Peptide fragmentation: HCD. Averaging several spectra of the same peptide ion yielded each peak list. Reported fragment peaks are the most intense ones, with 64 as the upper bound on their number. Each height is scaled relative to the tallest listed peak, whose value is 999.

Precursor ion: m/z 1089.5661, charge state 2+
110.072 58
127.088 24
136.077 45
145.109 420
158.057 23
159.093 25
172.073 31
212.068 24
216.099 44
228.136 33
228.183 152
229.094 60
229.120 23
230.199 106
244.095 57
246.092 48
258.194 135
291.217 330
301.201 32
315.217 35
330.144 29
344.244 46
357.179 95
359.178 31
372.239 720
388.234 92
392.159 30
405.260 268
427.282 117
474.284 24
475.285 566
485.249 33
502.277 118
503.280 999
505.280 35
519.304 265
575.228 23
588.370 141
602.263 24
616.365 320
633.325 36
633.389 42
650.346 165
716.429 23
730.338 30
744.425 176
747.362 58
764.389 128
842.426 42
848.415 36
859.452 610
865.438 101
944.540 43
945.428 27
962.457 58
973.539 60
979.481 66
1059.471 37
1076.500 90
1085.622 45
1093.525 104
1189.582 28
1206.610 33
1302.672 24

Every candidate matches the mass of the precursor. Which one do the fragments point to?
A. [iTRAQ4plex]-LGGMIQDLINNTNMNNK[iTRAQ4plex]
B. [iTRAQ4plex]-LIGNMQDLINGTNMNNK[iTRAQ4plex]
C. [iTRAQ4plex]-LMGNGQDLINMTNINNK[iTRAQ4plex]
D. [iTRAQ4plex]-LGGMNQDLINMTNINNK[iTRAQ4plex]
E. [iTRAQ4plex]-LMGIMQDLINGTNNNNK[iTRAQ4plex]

Option A.

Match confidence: 0.99
Ion assignments:
291.22 y1
405.26 y2
519.30 y3
650.35 y4
764.39 y5
865.44 y6
979.48 y7
1093.53 y8
1206.61 y9
258.19 b1
315.22 b2
372.24 b3
503.28 b4
616.37 b5
744.43 b6
859.45 b7
1085.62 b9
388.23 y2-NH3
502.28 y3-NH3
633.33 y4-NH3
747.36 y5-NH3
848.42 y6-NH3
962.46 y7-NH3
1076.50 y8-NH3
1189.58 y9-NH3
1302.67 y10-NH3
842.43 b7-NH3
230.20 a1
344.24 a3
475.29 a4
588.37 a5
716.43 a6
216.10 int. NT
228.14 int. IN
229.09 int. NN
229.12 int. DL
244.10 int. QD
246.09 int. NM
330.14 int. NNT
357.18 int. IQD
359.18 int. GGMI
145.11 intact tag